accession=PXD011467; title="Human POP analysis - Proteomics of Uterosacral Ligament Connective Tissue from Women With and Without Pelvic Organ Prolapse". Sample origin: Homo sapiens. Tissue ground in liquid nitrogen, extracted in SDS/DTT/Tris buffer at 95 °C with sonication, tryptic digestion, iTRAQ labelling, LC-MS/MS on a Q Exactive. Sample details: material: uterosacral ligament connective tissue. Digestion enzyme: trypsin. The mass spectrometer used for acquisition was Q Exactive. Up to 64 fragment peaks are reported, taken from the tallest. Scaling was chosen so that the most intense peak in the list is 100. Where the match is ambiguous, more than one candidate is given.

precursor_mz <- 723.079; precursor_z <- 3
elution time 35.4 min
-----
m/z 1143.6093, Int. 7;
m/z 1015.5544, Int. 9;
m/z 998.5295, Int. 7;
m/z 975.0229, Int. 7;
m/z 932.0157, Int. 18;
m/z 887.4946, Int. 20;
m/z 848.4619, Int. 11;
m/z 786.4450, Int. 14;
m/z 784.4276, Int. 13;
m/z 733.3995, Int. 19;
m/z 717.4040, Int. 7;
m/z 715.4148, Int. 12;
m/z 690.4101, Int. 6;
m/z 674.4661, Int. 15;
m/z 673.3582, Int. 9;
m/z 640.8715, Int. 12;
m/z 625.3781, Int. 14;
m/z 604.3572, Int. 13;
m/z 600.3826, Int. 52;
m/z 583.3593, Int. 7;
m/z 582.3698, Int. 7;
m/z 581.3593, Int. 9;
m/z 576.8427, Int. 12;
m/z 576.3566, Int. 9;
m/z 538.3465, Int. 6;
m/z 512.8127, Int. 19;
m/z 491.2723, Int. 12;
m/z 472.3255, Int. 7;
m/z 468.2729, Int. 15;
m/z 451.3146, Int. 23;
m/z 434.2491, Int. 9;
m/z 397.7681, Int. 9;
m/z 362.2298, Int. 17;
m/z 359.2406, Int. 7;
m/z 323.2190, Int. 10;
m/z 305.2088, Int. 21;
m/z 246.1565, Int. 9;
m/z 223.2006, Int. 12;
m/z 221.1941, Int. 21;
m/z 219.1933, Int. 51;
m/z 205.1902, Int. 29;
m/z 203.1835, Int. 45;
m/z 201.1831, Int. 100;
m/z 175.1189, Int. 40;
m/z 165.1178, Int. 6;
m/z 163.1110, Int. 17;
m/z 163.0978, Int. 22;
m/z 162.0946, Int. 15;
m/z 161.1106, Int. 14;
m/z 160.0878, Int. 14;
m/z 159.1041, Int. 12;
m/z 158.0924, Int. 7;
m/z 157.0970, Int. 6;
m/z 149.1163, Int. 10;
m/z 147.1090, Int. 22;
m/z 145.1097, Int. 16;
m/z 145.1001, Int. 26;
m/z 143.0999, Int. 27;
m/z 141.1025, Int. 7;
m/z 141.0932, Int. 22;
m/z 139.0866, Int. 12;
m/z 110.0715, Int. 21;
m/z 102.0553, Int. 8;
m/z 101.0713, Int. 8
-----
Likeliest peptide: (itraq8)-GK(itraq8)TEQQTADQLLAR - almost certain, 99%
Modifications: an iTRAQ 8-plex tag on the N-terminus and an iTRAQ 8-plex tag on K2
Calculated monoisotopic mass: 2166.2218 Da
Share of listed intensity explained: 30%
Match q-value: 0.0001
Measured neutral mass: 2166.215 Da
What each peak is: 600.38 -> y5, 175.12 -> y1, 887.49 -> y8, 512.81 -> b4++, 362.23 -> b1, 786.45 -> y7, 784.43 -> b9++, 576.84 -> b5++, 640.87 -> b6++, 715.41 -> y6, 848.46 -> b10++, 246.16 -> y2, 397.77 -> b2++, 1015.55 -> y9, 101.07 -> immonium Q, 102.06 -> immonium E, 359.24 -> y3, 583.36 -> y5-NH3, 998.53 -> y9-NH3, 1143.61 -> y10, 717.40 -> prec-NH3+++, 472.33 -> y4, 158.09 -> y1-NH3